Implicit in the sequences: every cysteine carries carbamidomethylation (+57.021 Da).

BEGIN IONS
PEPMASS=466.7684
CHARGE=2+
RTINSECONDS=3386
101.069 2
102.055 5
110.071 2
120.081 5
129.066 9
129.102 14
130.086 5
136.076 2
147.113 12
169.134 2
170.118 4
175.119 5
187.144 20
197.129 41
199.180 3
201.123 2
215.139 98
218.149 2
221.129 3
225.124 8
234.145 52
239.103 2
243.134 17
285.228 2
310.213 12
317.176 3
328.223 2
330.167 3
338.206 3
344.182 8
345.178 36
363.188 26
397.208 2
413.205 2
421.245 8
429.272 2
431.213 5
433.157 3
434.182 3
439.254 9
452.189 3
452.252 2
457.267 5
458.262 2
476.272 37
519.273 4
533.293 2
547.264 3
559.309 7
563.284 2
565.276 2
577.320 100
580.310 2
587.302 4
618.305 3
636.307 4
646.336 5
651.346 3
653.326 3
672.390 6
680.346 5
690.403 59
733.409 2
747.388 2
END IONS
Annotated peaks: y1 at 147.113, y2 at 234.145, y3 at 363.188, y4 at 476.272, y5 at 577.320, y6 at 690.403, b2 at 243.134, b4 at 457.267, y1-H2O at 129.102, y1-NH3 at 130.086, y3-H2O at 345.178, y4-H2O at 458.262, y5-H2O at 559.309, y6-H2O at 672.390, b2-H2O at 225.124, b3-H2O at 338.206, b4-H2O at 439.254, a1 at 102.055, a2 at 215.139, a3 at 328.223, a4 at 429.272, internal-LES at 330.167, internal-TLE at 344.182, internal-TLES at 431.213
Top candidate: EIITLESK
Confidence: 0.99
Close rivals: n/a
Modified residues: none
Monoisotopic mass: 931.5226 Da
Matched intensity: 73%
Backbone bonds with an ion: 6 of 7
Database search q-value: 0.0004
Another precursor seems to contribute: EGHQIALAQSFAK (3+, m/z 467.25): y2 at 218.149, b4 at 452.189, y4 at 452.252, b5 at 565.276, y5 at 580.310, b6 at 636.307, y6 at 651.346

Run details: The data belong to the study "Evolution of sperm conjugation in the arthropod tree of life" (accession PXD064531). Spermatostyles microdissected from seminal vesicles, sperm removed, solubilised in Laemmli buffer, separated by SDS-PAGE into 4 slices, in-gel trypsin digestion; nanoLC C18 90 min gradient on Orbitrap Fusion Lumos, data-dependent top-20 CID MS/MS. Experimental condition: organism: Cuerna striata; material: spermatostyles (pooled from several males); extract: SDS-PAGE gel slice, in-gel tryptic digest; fraction: gel slice 4. The enzyme used for digestion was trypsin. The experiment used Orbitrap Fusion Lumos as its mass spectrometer.